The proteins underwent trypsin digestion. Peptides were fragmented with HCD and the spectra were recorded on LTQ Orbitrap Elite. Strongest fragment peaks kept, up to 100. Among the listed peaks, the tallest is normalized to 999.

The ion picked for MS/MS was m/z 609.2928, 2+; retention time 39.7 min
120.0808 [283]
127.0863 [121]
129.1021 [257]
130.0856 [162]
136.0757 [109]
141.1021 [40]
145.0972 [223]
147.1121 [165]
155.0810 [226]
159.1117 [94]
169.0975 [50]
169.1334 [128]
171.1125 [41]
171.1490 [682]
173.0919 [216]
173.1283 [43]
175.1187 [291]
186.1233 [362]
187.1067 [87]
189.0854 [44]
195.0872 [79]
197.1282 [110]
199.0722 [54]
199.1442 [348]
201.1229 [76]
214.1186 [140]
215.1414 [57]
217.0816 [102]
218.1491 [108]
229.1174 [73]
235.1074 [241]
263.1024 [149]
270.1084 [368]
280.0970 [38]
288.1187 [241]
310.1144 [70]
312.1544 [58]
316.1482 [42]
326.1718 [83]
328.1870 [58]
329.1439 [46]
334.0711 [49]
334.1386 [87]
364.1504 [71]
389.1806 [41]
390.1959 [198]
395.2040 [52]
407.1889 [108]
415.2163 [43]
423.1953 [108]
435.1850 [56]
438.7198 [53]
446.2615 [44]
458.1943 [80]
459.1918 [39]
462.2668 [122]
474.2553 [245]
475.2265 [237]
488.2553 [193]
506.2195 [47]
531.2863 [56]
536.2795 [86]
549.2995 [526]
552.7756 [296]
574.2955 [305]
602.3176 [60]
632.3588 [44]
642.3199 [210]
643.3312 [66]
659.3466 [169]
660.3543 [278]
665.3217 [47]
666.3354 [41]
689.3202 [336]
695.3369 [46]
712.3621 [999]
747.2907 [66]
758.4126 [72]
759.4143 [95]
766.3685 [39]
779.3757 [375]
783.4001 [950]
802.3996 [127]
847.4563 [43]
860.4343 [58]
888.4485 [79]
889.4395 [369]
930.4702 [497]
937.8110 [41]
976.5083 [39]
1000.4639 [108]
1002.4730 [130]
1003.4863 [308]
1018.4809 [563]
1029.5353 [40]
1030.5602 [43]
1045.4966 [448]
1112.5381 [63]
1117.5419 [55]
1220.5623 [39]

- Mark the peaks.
    120.0808 F immonium
  136.0757 Y immonium
  145.0972 a2
  155.0810 b2-18
  173.0919 b2
  175.1187 y1
  270.1084 b3-18
  288.1187 b3
  334.1386 int. DFA
  364.1504 int. TDF
  407.1889 a4
  435.1850 b4
  462.2668 y4
  506.2195 b5
  531.2863 y5-18
  549.2995 y5
  695.3369 y6-17
  712.3621 y6
  766.3685 y7-17
  783.4001 y7
  930.4702 y8
  1045.4966 y9

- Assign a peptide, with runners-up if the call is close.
  - ATDFAYSSTVR: 99%

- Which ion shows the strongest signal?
  The peak at m/z 712.3621 comes from y6, that is, the last 6 residues (YSSTVR), charge 1+.